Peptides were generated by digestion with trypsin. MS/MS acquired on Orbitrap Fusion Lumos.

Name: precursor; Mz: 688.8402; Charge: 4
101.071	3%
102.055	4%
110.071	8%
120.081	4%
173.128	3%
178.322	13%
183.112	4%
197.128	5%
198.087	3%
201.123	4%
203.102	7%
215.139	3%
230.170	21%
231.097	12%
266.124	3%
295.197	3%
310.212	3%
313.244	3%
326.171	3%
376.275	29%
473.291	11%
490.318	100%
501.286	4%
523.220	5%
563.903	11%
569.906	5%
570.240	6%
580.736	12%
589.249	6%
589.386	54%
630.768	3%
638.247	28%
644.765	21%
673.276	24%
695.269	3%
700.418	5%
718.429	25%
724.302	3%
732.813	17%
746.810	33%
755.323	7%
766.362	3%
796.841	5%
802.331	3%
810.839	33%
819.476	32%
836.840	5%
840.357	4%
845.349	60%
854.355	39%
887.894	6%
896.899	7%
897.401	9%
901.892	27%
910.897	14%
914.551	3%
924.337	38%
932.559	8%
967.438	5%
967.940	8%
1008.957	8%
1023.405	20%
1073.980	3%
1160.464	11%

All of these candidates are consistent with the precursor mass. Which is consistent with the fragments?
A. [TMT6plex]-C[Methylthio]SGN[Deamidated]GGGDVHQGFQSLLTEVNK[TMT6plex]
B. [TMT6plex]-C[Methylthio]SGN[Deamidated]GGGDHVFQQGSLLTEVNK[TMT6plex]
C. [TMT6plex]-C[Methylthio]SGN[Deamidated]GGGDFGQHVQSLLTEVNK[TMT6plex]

A
Matches among the b and y ions: 21 for A, 17 for B and 16 for C.

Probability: 0.99
Explained peaks: 490.318 y_2, 845.349 b_15-H2O(2+), 589.386 y_3, 854.355 b_15(2+), 924.337 b_8, 810.839 b_14(2+), 746.810 b_13(2+), 819.476 y_5, 376.275 y_1, 638.247 b_4, 901.892 b_16-H2O(2+), 718.429 y_4, 673.276 b_12(2+), 230.170 intact tag, 644.765 b_11(2+), 1023.405 b_9, 910.897 b_16(2+), 231.097 int TE, 580.736 b_10(2+), 473.291 y_2-NH3, 1160.464 b_10, 967.940 b_17(2+)+i, 932.559 y_6, 1008.957 b_18-H2O(2+), 110.071 Imm-H, 203.102 int TE-CO, 700.418 y_4-H2O, 523.220 b_3, 197.128 int LT-H2O, 967.438 b_17(2+), 120.081 Imm-F, 102.055 Imm-E, 183.112 int SL-H2O, 201.123 int SL, 215.139 int LT, 295.197 y_3(2+), 266.124 int HQ, 173.128 int SL-CO, 695.269 b_5, 802.331 b_14-NH3(2+), 914.551 y_6-H2O, 101.071 Imm-Q, 1073.980 b_19-NH3(2+)